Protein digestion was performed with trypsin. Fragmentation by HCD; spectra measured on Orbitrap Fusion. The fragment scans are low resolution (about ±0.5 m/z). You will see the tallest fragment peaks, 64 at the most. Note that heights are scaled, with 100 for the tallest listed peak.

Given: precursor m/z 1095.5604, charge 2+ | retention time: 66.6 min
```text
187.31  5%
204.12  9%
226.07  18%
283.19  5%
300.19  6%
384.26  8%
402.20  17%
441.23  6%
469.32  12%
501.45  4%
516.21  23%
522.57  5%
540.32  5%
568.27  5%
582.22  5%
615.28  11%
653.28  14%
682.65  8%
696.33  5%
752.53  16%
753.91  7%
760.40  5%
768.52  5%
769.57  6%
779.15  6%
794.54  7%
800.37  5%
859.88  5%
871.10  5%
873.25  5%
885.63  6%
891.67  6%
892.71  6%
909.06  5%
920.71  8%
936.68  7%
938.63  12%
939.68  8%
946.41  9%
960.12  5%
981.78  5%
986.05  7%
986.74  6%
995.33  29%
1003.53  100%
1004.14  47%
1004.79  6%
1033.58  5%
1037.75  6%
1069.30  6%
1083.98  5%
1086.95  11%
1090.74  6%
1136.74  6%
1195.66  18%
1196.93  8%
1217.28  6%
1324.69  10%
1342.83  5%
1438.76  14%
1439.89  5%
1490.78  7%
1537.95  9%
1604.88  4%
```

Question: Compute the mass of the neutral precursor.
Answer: Multiplying (m/z − 1.00728) by 2 gives a neutral mass of 2189.106 Da.

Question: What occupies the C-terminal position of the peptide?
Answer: Lysine, written K.

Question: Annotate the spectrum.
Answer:
- y2, 204.12
- y4-18, 384.26
- y4, 402.20
- y5, 516.21
- y6, 615.28
- b6, 653.28
- b7 or y7, 752.53
- y14^2, 769.57
- y8, 938.63
- y8 13C, 939.68
- b9, 995.33
- y18^2, 1003.53
- y9, 1037.75
- b11-17, 1136.74
- y11, 1195.66
- y12, 1324.69
- y13 or b13, 1438.76
- y14, 1537.95

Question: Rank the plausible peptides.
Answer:
  ALPQGWVNEGTVWHVNPTGK	very strong

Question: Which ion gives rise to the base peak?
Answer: At m/z 1003.53 the ion is y18^2, which denotes the last 18 residues (PQGWVNEGTVWHVNPTGK), charge 2+.

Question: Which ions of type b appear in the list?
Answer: b6 and b9.

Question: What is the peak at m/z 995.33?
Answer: Ion: b9. m/z: 995.33. Corresponds to the first 9 residues (ALPQGWVNE), charge 1+.

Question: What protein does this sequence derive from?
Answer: S-adenosylmethionine synthase (metK, A9W731), residues 216 to 235.